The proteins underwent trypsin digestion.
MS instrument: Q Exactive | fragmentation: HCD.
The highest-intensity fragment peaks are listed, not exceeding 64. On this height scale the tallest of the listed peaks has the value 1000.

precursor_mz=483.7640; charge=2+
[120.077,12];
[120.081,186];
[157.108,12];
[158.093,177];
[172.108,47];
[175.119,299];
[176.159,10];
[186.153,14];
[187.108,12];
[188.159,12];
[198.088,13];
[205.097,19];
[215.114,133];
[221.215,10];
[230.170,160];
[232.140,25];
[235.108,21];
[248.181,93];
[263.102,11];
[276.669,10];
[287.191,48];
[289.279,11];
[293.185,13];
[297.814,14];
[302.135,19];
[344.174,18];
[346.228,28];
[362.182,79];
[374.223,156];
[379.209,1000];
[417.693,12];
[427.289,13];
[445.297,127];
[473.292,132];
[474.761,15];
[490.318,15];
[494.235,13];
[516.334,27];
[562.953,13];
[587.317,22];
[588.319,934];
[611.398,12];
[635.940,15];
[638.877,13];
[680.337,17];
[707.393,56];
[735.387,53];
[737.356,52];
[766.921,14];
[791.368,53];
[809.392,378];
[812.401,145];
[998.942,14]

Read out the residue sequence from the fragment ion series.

The precursor's neutral mass is 965.513 Da, given m/z 483.7640 and charge 2+.

y series read C-terminus first; origin at water plus a proton (19.018):
y1 175.119: +156.101 = R
y2 232.140: +57.021 = G
y3 379.209: +147.069 = F
y4 494.235: +115.026 = D
y6 680.337: +186.102 = possibly S + V (order not shown)
Beyond the last y ion, up to the whole peptide (MH+): 286.18 = G with the terminal +229.16

The b series is read from the N-terminus and starts from a proton (1.007):
b1 287.191: +286.184 = G with the terminal +229.16
b2 374.223: +87.032 = S
b3 473.292: +99.069 = V
b4 588.319: +115.027 = D
b5 735.387: +147.068 = F
From the last b ion to the whole peptide (MH+, less water): 213.12 = possibly G + R, or N + V (order not shown)

Peptide matched to the spectrum: [TMT6plex]-GSVDFGR, computed mass 965.513 Da.

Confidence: high, 99%
Ion assignments:
imm F	120.081
y1-H2O	157.108
y1-NH3	158.093
y1	175.119
internal SV	187.108
internal FG	205.097
y2-NH3	215.114
tag ion	230.170
y2	232.140
internal DF-CO	235.108
internal DF	263.102
b1	287.191
internal SVD	302.135
a2	346.228
y3-NH3	362.182
b2	374.223
y3	379.209
a3	445.297
b3	473.292
precursor-H2O^2+	474.761
y4	494.235
b4	588.319
y6	680.337
a5	707.393
b5	735.387